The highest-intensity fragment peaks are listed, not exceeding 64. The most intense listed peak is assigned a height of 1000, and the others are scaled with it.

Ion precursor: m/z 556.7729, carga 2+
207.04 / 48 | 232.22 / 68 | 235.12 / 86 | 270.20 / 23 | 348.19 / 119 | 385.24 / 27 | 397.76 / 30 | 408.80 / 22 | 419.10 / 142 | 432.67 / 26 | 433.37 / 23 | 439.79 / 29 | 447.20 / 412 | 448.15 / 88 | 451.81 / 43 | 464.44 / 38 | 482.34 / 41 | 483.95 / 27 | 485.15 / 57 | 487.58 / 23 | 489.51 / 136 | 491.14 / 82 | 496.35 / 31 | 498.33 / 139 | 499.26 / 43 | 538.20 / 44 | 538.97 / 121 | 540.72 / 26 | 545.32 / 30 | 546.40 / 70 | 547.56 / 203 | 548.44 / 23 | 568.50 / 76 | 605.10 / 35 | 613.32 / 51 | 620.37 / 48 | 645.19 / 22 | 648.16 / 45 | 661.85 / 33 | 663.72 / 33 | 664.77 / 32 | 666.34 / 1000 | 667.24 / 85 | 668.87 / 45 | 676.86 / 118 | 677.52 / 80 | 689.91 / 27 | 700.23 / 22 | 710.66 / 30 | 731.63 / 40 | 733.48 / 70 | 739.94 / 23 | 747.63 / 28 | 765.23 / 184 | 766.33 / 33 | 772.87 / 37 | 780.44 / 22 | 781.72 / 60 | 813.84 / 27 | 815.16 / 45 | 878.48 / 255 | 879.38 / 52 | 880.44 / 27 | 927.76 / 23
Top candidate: AYLVPSPS[Phospho]AK
Estimated probability: 0.70
Alternatives: AYLVPS[Phospho]PSAK 0.25
Localization is not certain.
Precursor neutral mass: 1111.531 Da
Fragment assignments, assuming the first:
207.04  a2
235.12  b2
348.19  b3
385.24  y3
447.20  b4
448.15  b4+i
482.34  y4
547.56  precursor-18^2
613.32  b6-18
666.34  y6
667.24  y6+i
765.23  y7
766.33  y7+i
780.44  y8-98
878.48  y8
879.38  y8+i

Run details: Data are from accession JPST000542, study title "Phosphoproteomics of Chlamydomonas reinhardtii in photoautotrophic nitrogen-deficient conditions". The sample: organism: Chlamydomonas reinhardtii; material: cells; genotype: wild type; medium: photoautotrophic, nitrogen-deficient, air with 5% CO2. For digestion, trypsin was used. Measured on LTQ Orbitrap. Fragments were measured at unit resolution, so match them within 0.5 m/z.